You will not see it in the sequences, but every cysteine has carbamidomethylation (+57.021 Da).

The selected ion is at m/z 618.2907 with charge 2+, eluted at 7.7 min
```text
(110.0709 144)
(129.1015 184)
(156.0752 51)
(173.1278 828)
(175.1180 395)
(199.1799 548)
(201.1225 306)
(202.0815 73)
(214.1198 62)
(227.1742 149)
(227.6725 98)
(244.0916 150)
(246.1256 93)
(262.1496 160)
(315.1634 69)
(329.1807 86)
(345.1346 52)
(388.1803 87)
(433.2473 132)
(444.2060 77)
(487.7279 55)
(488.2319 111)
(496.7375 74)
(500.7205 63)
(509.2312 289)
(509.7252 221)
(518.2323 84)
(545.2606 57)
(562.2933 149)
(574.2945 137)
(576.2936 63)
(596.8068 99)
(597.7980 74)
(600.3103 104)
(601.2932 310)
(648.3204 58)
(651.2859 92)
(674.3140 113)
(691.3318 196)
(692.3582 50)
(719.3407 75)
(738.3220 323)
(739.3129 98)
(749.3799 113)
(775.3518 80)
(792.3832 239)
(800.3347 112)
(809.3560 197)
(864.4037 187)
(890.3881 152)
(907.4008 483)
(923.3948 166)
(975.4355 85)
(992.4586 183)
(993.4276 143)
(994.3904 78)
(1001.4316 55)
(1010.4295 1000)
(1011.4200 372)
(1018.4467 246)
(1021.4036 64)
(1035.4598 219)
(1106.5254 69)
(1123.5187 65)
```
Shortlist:
1. SLQDTEEK(+43.01)SR: 90%
Molecular formula: C48H82N16O22
Theoretical neutral mass: 1234.5790 Da
Bond coverage: 8 of 9
Protein match: Pro-glucagon (GCG, P01275)
Organism: Homo sapiens
Measured neutral mass: 1234.567 Da
Ion assignments: 175.1180 [y1], 262.1496 [y2], 433.2473 [y3], 562.2933 [y4], 691.3318 [y5], 792.3832 [y6], 907.4008 [y7], 1035.4598 [y8], 518.2323 [y8^2], 201.1225 [b2], 329.1807 [b3], 444.2060 [b4], 545.2606 [b5], 487.7279 [b8^2], 674.3140 [y5-NH3], 775.3518 [y6-NH3], 388.1803 [y6-NH3^2], 890.3881 [y7-NH3], 1018.4467 [y8-NH3], 509.2312 [y8-H2O^2], 509.7252 [y8-NH3^2], 173.1278 [a2], 244.0916 [int QD]

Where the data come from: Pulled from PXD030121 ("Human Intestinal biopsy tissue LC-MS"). The sample material stems from Homo sapiens. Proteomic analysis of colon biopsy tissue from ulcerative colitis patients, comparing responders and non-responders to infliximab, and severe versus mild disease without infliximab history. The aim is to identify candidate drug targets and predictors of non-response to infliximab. Conditions of this sample: material: colon biopsy tissue; clinical group: severe ulcerative colitis; treatment: none (no infliximab history). Peptides were generated by digestion with trypsin. Spectra were acquired by HCD fragmentation; the instrument was Orbitrap Exploris 480.